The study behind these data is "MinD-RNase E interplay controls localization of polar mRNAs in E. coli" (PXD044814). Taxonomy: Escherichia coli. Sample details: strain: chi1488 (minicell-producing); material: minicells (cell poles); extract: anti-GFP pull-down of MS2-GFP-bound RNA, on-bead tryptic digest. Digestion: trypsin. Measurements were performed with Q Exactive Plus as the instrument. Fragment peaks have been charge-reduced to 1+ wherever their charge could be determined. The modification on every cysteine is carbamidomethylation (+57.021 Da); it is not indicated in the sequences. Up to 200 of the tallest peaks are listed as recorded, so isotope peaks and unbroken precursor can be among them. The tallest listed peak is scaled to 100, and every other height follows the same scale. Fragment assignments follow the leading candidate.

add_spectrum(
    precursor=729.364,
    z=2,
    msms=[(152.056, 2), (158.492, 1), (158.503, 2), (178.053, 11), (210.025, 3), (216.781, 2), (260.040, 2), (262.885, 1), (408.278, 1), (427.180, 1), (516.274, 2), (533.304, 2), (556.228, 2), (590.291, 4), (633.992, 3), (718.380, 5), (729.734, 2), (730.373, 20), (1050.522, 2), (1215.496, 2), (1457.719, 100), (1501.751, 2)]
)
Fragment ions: 590.291 y5; 718.380 y6; 516.274 y9²⁺; 427.180 b4; 556.228 b5; 1457.719 p
Peptide call: (-17.03)-QTVDEALKDAQTR
Chance of being right: 90%
PTMs: cyclisation to pyroglutamate on the N-terminus; Molecular formula: C60H100N18O24; Monoisotopic mass: 1456.7158 Da; Bonds covered: 4 of 12; Protein match: Maltose/maltodextrin-binding periplasmic protein (malE, P0AEY0); Position in protein: 381-393; Neutral mass: 1456.713 Da; Order taken from the database: Q1-D4, A6-L7, D9-R13